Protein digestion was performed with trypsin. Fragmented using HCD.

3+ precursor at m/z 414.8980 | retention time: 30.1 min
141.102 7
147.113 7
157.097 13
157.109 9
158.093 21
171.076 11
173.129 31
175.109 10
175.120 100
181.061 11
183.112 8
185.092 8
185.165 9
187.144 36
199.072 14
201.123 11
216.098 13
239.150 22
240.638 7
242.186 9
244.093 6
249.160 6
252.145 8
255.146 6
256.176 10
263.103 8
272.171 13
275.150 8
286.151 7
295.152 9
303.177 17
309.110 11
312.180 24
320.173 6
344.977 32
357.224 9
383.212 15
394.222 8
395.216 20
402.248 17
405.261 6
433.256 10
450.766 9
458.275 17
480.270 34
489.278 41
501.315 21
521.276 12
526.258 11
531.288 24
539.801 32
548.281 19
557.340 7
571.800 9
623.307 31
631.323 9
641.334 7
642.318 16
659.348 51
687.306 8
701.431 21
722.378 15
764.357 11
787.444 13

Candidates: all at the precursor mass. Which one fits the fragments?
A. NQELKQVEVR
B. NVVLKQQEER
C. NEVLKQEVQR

The peptide is NEVLKQEVQR (C). Matched b and y ions by option: 1 for A, 1 for B and 9 for C.

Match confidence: high
Identified fragments:
m/z 175.120: y1
m/z 659.348: y5
m/z 531.288: y4
m/z 158.093: y1-NH3
m/z 402.248: y3
m/z 303.177: y2
m/z 642.318: y5-NH3
m/z 787.444: y6
m/z 216.098: a2
m/z 157.109: y1-H2O
m/z 450.766: y7^2+
m/z 394.222: y6^2+
m/z 641.334: y5-H2O
m/z 286.151: y2-NH3
m/z 244.093: b2
Likely also present: RYIDTDPAHR, 3+, precursor 415.21. Ions: y2 312.180, b2 320.173, b3 433.256, y4 480.270, b4 548.281, b6 764.357